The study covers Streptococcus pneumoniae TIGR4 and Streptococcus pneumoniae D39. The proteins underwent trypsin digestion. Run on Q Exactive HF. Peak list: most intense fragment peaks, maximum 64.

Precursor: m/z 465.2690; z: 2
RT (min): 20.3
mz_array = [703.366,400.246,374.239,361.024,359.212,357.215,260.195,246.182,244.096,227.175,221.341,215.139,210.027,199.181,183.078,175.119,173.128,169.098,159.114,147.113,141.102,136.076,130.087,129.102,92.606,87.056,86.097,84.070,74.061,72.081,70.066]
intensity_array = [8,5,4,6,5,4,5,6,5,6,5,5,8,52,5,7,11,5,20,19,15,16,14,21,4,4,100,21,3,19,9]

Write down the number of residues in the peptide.
Peptide length = 8 residues.

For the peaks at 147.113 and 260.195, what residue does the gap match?
The observed gap, 113.082, agrees with the residue mass of leucine or isoleucine (L/I), 113.084.

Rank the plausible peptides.
LIEAENLK (98%)

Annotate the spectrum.
y1 (147.11) | y2 (260.20) | y3 (374.24) | y6 (703.37) | b2 (227.18) | y1-H2O (129.10) | y1-NH3 (130.09) | y3-NH3 (357.22) | a2 (199.18) | imm(L/I) (86.10) | imm(N) (87.06)

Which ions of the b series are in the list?
b2.